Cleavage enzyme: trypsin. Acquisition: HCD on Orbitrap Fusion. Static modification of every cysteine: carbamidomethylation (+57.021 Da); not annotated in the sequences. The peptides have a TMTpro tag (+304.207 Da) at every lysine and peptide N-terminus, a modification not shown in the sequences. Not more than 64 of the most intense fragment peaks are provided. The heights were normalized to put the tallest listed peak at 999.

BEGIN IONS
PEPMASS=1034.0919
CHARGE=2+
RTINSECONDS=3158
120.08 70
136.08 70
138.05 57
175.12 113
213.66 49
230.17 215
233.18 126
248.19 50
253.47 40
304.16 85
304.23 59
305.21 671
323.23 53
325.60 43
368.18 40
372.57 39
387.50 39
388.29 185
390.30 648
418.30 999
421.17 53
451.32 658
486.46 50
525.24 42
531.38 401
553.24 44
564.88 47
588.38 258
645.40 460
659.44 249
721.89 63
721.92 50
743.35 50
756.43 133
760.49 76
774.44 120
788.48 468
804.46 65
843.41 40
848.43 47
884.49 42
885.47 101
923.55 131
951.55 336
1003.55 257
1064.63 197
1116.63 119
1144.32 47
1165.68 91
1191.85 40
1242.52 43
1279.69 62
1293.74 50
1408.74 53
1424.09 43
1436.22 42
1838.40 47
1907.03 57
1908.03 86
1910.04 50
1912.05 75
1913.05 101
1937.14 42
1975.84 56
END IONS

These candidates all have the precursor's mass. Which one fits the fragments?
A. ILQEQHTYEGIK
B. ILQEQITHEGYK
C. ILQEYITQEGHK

C
Matched fragment ions of the b and y series: 7 for A, 7 for B and 16 for C.

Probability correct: 99%
Peak identities: 418.30 (b1), 305.21 (cleaved tag), 451.32 (y1), 390.30 (a1), 788.48 (b4), 645.40 (y3), 531.38 (b2), 951.55 (b5), 588.38 (y2), 1003.55 (y6), 659.44 (b3), 1064.63 (b6), 756.43 (y4-H2O), 923.55 (a5), 774.44 (y4), 1116.63 (y7), 885.47 (y5-NH3), 1165.68 (b7), 760.49 (a4), 136.08 (imm Y), 1279.69 (y8), 421.17 (internal QEY), 1408.74 (y9), 1293.74 (b8), 884.49 (y5-H2O)